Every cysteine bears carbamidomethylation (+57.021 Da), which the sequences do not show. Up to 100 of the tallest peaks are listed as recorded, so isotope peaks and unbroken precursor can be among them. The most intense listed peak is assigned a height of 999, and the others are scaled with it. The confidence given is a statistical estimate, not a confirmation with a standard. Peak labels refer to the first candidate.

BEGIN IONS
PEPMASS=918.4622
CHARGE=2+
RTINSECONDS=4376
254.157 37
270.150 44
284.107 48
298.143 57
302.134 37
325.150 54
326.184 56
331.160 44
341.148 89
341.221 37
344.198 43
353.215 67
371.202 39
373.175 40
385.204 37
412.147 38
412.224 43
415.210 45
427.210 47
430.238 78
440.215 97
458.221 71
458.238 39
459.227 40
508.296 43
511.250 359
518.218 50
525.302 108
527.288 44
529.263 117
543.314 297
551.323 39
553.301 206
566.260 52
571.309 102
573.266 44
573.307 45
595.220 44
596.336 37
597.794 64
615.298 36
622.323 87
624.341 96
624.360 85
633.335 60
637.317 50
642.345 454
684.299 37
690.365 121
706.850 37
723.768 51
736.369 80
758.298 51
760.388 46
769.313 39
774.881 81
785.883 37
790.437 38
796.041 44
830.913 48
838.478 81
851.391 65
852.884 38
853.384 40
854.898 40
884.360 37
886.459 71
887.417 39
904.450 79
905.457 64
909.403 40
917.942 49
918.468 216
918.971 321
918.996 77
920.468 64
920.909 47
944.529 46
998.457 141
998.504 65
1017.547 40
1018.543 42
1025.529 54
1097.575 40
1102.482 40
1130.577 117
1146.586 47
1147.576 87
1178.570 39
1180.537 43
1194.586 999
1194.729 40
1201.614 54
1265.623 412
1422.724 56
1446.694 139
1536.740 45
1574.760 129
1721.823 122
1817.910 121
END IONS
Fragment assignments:
- 622.323: y5
- 736.369: y6
- 851.391: y7
- 998.457: y8
- 1194.586: y10
- 597.794: y10++
- 1265.623: y11
- 1536.740: y14
- 571.309: b6
- 642.345: b7
- 838.478: b9
- 344.198: y3-H2O
- 1130.577: y10-CH4SO
- 1201.614: y11-CH4SO
- 553.301: b6-H2O
- 624.341: b7-H2O
- 543.314: a6
- 886.459: precursor-CH4SO++
- 918.468: precursor++
- 302.134: int(SVD)
- 459.227: int(PVFD)
- 573.266: int(PVFDN)
- 918.971: precursor++ M+1
Suggested sequence: ISVDGVAPVFDNIM[+15.9949]SQK
Match probability: 0.99
Competing matches: n/a
Chemical formula: C80H130N20O27S | Monoisotopic mass: 1834.9135 Da | Error: -2.0 ppm | Cleavages seen: 7 of 16 | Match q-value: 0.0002 | Protein match: Cathepsin D (ctsd, A0A8C9Y2H0) | Order not shown by the fragments: I1-V3, D4-V6, P8-V9, I13-K17

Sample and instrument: enzyme=trypsin. The instrument in this experiment was timsTOF Pro.